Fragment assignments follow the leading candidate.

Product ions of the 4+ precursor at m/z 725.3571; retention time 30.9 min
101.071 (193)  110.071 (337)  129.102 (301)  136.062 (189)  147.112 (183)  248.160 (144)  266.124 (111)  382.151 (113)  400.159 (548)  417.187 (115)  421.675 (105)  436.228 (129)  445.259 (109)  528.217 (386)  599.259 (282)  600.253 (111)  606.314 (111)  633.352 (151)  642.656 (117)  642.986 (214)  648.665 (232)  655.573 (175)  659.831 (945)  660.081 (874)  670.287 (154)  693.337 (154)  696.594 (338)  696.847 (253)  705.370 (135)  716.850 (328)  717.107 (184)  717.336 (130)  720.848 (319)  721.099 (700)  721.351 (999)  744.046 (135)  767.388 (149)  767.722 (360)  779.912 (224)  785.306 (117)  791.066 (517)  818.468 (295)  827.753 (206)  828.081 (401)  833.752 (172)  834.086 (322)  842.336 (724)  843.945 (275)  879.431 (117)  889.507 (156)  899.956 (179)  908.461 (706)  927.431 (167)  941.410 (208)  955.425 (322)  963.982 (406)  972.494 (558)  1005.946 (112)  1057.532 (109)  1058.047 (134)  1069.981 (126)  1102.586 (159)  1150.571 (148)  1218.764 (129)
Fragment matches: 147.112 = y1 | 248.160 = y2 | 633.352 = y6 | 818.468 = y8 | 889.507 = y9 | 445.259 = y9^2 | 779.912 = y14^2 | 843.945 = y15^2 | 908.461 = y16^2 | 972.494 = y17^2 | 648.665 = y17^3 | 1057.532 = y19^2 | 705.370 = y19^3 | 1150.571 = y21^2 | 767.388 = y21^3 | 791.066 = y22^3 | 833.752 = y23^3 | 879.431 = y24^3 | 659.831 = y24^4 | 696.594 = y25^4 | 400.159 = b3 | 528.217 = b4 | 599.259 = b5 | 670.287 = b6 | 785.306 = b7 | 842.336 = b8 | 421.675 = b8^2 | 955.425 = b9 | 941.410 = b16^2 | 129.102 = y1-H2O | 899.956 = y16-NH3^2 | 963.982 = y17-NH3^2 | 382.151 = b3-H2O | 927.431 = a9 | 720.848 = parent-H2O^4 | 721.099 = parent-NH3^4 | 266.124 = int HQ | 101.071 = imm Q | 110.071 = imm H | 660.081 = y24^4 13C | 696.847 = y25^4 13C | 721.351 = parent-NH3^4 13C | 767.722 = y21^3 13C | 834.086 = y23^3 13C
Top candidate: DFHQAADGIQEQQRQEQAGKNLGTTK
Certainty: confident
Not ruled out: none in contention
Intensity explained: 81%; Cleavages seen: 18 of 25; Source protein: Adenylosuccinate synthetase isozyme 2 (ADSS2, P30520); Protein positions: 138-163; Protein's organism: Homo sapiens; Residues whose order the peaks leave open: Q13-E16, G19-K20, N21-T24

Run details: The sample comes from Homo sapiens. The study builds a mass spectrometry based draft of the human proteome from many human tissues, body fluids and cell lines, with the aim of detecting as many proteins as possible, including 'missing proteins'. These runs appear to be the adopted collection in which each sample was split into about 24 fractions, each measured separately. Fragmentation mode: HCD.